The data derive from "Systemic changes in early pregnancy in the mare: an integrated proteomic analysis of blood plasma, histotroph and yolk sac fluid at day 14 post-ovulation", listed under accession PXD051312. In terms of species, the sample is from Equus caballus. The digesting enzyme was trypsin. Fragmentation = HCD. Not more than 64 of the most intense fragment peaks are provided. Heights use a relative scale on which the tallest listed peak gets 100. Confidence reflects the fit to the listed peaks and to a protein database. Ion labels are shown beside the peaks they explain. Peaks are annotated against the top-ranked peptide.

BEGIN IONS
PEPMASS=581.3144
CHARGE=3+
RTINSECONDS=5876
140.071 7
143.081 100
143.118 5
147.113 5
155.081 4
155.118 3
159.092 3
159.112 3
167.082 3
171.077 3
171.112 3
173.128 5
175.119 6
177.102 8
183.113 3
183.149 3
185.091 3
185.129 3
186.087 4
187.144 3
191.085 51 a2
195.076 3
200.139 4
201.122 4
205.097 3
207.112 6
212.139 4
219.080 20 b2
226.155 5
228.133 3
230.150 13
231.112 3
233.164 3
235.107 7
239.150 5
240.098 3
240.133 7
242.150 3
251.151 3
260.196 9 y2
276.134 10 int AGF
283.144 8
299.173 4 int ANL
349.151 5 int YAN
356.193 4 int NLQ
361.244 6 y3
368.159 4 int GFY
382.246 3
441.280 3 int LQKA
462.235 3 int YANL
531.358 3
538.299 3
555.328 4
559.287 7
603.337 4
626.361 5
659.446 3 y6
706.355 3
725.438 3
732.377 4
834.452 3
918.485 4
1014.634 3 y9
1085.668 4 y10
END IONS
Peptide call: SMAGFYANLQKAVTKL, 90%
Calculated monoisotopic mass: 1740.9233 Da
Precursor error: -1.1 ppm
Cleavages seen: 6 of 15
From protein: StAR related lipid transfer domain containing 5 (STARD5, A0A3Q2KSJ2)
Taxon: Equus caballus
Observed mass: 1740.921 Da